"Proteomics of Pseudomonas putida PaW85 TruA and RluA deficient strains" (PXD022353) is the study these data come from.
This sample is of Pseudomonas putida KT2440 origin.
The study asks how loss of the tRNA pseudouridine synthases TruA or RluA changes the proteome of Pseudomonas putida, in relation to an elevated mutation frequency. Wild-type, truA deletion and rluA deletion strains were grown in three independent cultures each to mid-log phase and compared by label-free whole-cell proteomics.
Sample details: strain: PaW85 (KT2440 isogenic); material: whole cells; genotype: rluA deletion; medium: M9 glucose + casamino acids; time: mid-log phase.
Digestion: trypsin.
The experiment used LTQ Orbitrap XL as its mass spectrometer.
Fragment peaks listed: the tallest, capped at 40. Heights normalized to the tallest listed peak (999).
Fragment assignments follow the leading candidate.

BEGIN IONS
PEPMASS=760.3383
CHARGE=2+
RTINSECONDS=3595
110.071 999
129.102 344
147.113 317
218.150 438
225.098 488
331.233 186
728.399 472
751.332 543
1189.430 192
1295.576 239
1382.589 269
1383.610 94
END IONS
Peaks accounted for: 147.113 -> y1; 218.150 -> y2; 331.233 -> y3; 1295.576 -> y12; 225.098 -> b2; 1189.430 -> b11; 129.102 -> y1-H2O; 728.399 -> y7-H2O; 751.332 -> precursor-H2O^2; 110.071 -> imm(H)
Best candidate: HSDTDMSSAQELAK 0.45; alternatively HSDTDMSSAQEIAK 0.45
The I/L forms fit the peaks equally well.
Measured neutral mass: 1518.662 Da